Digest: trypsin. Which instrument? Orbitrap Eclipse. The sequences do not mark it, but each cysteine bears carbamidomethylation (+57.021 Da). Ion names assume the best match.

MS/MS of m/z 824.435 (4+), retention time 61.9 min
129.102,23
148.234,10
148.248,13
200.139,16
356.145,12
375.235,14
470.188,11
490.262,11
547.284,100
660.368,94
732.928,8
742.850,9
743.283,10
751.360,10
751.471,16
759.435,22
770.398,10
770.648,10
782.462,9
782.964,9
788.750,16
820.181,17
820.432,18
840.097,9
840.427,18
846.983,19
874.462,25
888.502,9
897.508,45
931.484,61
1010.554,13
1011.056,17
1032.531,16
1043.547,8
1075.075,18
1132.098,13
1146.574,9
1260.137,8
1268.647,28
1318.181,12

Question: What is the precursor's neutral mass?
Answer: The expression (m/z − 1.00728) × 4 evaluates to 3293.711 Da.

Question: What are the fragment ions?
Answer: 200.14 (b2), 356.15 (internal PEE), 375.24 (y3), 470.19 (internal PEEN), 490.26 (y4), 547.28 (y5), 660.37 (y6), 732.93 (b13++), 742.85 (y14-NH3++), 751.36 (y14++), 751.47 (b7), 759.44 (y7), 782.46 (b14++), 782.96 (b14++ isotope), 788.75 (b21+++), 820.18 (p-NH3++++), 820.43 (p-NH3++++ isotope), 846.98 (b15++), 874.46 (y8), 888.50 (b16-H2O++), 897.51 (b16++), 931.48 (y9), 1010.55 (b18++), 1011.06 (b18++ isotope), 1032.53 (y10), 1075.08 (b19++), 1132.10 (b20++), 1146.57 (y11), 1260.14 (b23-NH3++), 1268.65 (b23++), 1318.18 (b24++)

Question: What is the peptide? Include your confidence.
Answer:
1. AKPVLLEPIM[+15.9949]KVEVETPEENTGDVIGDLSR (confidence 98%)

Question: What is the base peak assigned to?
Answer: That peak, m/z 547.284, is y5: the last 5 residues (GDLSR), charge 1+.

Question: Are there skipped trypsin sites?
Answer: Total missed: 1 (after K11).

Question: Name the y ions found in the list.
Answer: y3, y4, y5, y6, y7, y8, y9, y10, y11 and y14.

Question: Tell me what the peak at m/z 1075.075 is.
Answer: m/z 1075.075 is labelled b19++, which refers to the first 19 residues (AKPVLLEPIMKVEVETPEE), charge 2+.